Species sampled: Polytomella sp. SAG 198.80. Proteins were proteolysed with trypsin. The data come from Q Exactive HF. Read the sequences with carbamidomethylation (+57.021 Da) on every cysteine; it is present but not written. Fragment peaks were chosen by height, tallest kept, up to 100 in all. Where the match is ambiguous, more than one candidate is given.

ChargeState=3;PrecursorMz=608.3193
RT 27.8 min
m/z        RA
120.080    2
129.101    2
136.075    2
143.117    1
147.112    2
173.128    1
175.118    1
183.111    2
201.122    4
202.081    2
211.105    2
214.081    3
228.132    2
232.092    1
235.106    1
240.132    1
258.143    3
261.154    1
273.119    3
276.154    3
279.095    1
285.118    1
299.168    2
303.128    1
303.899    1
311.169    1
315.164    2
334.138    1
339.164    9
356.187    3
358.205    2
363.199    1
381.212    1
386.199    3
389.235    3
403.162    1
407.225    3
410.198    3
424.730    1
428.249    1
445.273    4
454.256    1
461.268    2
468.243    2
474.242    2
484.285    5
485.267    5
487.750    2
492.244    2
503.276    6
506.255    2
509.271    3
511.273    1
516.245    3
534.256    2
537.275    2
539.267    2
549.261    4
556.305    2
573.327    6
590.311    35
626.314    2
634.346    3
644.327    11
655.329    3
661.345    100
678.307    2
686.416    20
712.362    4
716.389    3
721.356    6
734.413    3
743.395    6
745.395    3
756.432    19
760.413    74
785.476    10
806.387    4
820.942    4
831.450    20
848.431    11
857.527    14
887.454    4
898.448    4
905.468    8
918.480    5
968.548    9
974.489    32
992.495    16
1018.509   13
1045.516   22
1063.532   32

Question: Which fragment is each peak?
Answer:
F immonium	120.08
y1-H2O	129.10
y1	147.11
int. SN	202.08
int. SGS-H2O	214.08
int. NL	228.13
int. SGS	232.09
int. SF	235.11
y2-H2O	258.14
int. ASN	273.12
y2	276.15
int. SGSA	303.13
int. SNL	315.16
int. FEG	334.14
b3	363.20
b7²⁺	381.21
int. ASNL	386.20
y3	389.24
y8-H2O²⁺	407.23
b8²⁺	424.73
y4-H2O	485.27
b10-H2O²⁺	487.75
b4	492.24
y4	503.28
b5	549.26
y5	590.31
b6-H2O	644.33
y6	661.35
b7-H2O	743.40
y7	760.41
y8	831.45
b9-H2O	887.45
b9	905.47
y9	918.48
b10-H2O	974.49
b10	992.50
b11-H2O	1045.52
b11	1063.53

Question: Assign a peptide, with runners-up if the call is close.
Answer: KSFEGLVSGSAVASNLEK
Reliability: 99%
Also possible: n/a

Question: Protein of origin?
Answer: Phosphate acetyltransferase (PPAR00522_LOCUS16379, A0A7S0VCB8, Polytomella parva), residues 224 to 241.

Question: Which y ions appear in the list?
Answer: y1, y2, y3, y4, y5, y6, y7, y8 and y9.

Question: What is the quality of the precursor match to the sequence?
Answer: Calculated m/z 608.3230 implies an error of -6.1 ppm.

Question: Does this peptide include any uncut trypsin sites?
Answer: Missed sites: 1, after K1.